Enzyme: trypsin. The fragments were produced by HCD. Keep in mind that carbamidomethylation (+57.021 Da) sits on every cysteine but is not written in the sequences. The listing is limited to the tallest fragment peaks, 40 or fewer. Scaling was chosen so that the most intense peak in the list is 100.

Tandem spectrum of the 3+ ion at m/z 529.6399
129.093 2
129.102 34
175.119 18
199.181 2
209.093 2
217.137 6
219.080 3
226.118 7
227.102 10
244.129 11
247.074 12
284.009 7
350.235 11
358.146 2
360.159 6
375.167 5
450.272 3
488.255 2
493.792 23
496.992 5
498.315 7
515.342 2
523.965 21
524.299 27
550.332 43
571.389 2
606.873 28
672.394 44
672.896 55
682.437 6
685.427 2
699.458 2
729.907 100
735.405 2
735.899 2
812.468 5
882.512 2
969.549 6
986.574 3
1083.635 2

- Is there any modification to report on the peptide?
  Nope.

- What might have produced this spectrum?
  KDMILSAEALALRR
Match confidence: secure, 99%
Competing matches: n/a

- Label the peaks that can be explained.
  175.12 is y1+, 219.08 is internal-DM-CO, 226.12 is b2-H2O+, 227.10 is b2-NH3+, 244.13 is b2+, 247.07 is internal-DM, 350.24 is y6++, 358.15 is b3-NH3+, 360.16 is internal-DMI, 375.17 is b3+, 450.27 is y8++, 488.26 is b4+, 493.79 is y9++, 498.32 is y4-NH3+, 515.34 is y4+, 523.97 is prec-NH3+++, 524.30 is prec-NH3+++ isotope, 550.33 is y10++, 606.87 is y11++, 672.39 is y12++, 672.90 is y12++ isotope, 682.44 is y6-NH3+, 699.46 is y6+, 729.91 is y13++, 882.51 is y8-NH3+, 969.55 is y9-NH3+, 986.57 is y9+